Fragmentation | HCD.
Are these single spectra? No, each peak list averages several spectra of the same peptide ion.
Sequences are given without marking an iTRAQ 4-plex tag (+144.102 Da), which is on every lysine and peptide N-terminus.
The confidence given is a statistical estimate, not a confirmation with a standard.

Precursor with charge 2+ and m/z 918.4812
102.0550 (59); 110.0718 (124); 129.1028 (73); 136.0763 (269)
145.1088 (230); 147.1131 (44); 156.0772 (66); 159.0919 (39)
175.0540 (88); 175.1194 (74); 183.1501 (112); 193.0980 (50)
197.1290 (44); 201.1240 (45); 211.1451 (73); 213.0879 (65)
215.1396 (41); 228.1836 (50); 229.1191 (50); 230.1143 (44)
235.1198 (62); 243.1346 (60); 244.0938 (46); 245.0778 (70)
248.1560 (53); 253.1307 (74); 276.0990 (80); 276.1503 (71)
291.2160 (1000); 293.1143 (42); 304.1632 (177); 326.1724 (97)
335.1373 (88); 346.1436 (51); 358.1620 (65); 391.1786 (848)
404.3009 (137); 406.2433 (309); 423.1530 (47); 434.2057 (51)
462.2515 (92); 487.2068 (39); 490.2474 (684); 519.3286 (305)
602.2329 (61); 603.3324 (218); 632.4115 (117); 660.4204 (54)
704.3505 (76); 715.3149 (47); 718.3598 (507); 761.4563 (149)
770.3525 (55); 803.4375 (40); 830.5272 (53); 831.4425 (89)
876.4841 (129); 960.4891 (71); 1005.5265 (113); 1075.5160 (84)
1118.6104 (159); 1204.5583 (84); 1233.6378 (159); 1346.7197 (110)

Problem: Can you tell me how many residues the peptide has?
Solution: Length: 13 residues.

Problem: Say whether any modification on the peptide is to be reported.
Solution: None to report.

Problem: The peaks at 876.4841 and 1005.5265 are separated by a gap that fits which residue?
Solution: Peak-to-peak difference 129.0424; matches glutamate (E), residue mass 129.0426.

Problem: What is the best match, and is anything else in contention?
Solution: MDVIDLEDEIIDK
Assignment confidence: 99%

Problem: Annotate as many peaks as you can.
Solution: 291.2160 -> y1; 406.2433 -> y2; 519.3286 -> y3; 632.4115 -> y4; 761.4563 -> y5; 876.4841 -> y6; 1005.5265 -> y7; 1118.6104 -> y8; 1233.6378 -> y9; 1346.7197 -> y10; 276.1503 -> b1; 391.1786 -> b2; 490.2474 -> b3; 603.3324 -> b4; 718.3598 -> b5; 831.4425 -> b6; 960.4891 -> b7; 1075.5160 -> b8; 1204.5583 -> b9; 248.1560 -> a1; 462.2515 -> a3; 803.4375 -> a6; 201.1240 -> ID-CO internal; 215.1396 -> LE-CO internal; 229.1191 -> ID internal; 243.1346 -> LE internal; 245.0778 -> ED internal; 358.1620 -> DLE internal; 487.2068 -> LEDE internal; 102.0550 -> imm E; 145.1088 -> tag ion

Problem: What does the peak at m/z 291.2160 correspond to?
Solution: The peak at m/z 291.2160 is y1: the last residue (K), charge 1+.

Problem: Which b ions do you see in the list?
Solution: b1, b2, b3, b4, b5, b6, b7, b8 and b9.

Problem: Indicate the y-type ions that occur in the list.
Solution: y1, y2, y3, y4, y5, y6, y7, y8, y9 and y10.